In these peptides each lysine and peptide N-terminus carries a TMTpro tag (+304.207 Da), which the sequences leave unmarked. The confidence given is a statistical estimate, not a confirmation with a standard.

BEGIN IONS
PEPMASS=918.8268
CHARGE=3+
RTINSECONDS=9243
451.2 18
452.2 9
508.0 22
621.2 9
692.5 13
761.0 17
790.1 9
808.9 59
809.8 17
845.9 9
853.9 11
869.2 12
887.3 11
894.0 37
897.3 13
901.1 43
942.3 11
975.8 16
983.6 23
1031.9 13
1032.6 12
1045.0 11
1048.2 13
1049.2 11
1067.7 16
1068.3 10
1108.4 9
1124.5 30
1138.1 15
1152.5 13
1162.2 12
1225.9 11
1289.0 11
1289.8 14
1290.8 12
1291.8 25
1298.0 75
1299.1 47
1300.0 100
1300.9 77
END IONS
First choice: QQVEFSDRPEWLNEAIGK (prob. 90%)
Mods: only the fixed ones; Chemical formula: C111[13C]14H194N28[15N]4O37; Calculated monoisotopic mass: 2753.4634 Da; Mass error: -1.7 ppm; Bonds covered: 7 of 17; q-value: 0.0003; Species: Bacillus phage; Observed mass: 2753.459 Da; Residues the ladder does not order: Q1-E4, F5-D7, R8-W11, L12-E14
Peak identities: 451.2 is y1, 508.0 is y2, 621.2 is y3, 692.5 is y4, 808.9 is y11^2+, 853.9 is b11^2+, 983.6 is y14^2+, 1031.9 is b14^2+, 1048.2 is y15^2+ or y7, 1067.7 is b15^2+, 1124.5 is b16^2+, 1152.5 is b17^2+ or y17-18^2+

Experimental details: In terms of species, the sample is from Bacillus phage SPO1. Sample conditions: material: phage-infected cell lysate; extract: soluble protein after heat treatment (PISA); multiplexed conditions: buffer control, 3′3′-cGAMP 200 µM, 3′3′-cGG 200 µM; heat gradient 48–58 °C. The sample was digested using trypsin. Instrument = Orbitrap Eclipse; fragmentation = CID. Fragment masses are of low resolution, good to about 0.5 m/z.